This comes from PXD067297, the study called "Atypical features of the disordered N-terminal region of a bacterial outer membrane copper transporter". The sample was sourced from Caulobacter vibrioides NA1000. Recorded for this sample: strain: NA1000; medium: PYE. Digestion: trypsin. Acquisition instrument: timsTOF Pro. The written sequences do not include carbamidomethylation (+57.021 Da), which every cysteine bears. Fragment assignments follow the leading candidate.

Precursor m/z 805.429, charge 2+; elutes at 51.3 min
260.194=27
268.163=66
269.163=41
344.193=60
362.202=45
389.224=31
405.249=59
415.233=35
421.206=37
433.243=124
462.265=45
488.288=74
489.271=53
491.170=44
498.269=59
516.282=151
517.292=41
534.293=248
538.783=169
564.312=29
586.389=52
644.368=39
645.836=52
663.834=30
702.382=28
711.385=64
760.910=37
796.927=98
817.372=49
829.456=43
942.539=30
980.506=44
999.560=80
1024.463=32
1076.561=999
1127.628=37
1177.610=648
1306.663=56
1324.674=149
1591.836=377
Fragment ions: y10 (1076.561) | y11 (1177.610) | b5 (534.293) | y10^2 (538.783) | b5-H2O (516.282) | y12 (1324.674) | b4 (433.243) | b3-H2O (268.163) | a4 (405.249) | y12-H2O (1306.663) | y6 (586.389) | y14-H2O^2 (760.910) | b4-H2O (415.233) | b9 (1024.463) | y2 (260.194)
Proposed sequence: ATIFTPDDYLGGVIK (prob. 90%)
Theoretical neutral mass: 1608.8399 Da
Matched intensity: 65%
Cleavages seen: 5 of 14
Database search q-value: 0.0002
Protein match: Elongation factor 4 (lepA, B8H2Z7)
Residues: 411-425
Organism: Caulobacter vibrioides
Measured neutral mass: 1608.843 Da
Order not shown by the fragments: A1-I3, P6-Y9, L10-V13, I14-K15